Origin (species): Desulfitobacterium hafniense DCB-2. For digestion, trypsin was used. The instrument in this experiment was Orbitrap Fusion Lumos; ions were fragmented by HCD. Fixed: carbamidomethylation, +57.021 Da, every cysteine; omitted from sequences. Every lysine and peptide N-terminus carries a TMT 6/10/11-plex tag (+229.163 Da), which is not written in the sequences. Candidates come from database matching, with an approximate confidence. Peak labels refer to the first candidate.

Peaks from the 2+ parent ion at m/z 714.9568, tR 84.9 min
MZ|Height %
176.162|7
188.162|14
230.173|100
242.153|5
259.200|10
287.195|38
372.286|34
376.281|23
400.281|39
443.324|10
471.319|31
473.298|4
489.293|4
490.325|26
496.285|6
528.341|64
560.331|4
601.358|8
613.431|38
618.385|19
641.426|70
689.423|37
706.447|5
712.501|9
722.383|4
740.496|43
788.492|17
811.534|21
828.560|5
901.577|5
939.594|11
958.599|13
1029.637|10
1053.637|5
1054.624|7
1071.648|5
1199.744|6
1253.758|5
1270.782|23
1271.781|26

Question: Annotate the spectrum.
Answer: 376.281 (y1 +K); 490.325 (y2 +N); 618.385 (y3 +Q); 689.423 (y4 +A); 788.492 (y5 +V); 901.577 (y6 +L); 958.599 (y7 +G); 1029.637 (y8 +A); 287.195 (b1 +G); 400.281 (b2 +L); 471.319 (b3 +A); 528.341 (b4 +G); 641.426 (b5 +L); 740.496 (b6 +V); 811.534 (b7 +A); 939.594 (b8 +Q); 1053.637 (b9 +N); 473.298 (y2-NH3); 601.358 (y3-NH3); 259.200 (a1); 372.286 (a2); 443.324 (a3); 613.431 (a5); 712.501 (a6); 706.447 (precursor-NH3 2+); 242.153 (internal LAG); 230.173 (cleaved tag)

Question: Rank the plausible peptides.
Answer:
1. GLAGLVAQNK, probability 99%

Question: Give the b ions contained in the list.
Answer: b1, b2, b3, b4, b5, b6, b7, b8 and b9.

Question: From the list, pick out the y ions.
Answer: y1, y2, y3, y4, y5, y6, y7 and y8.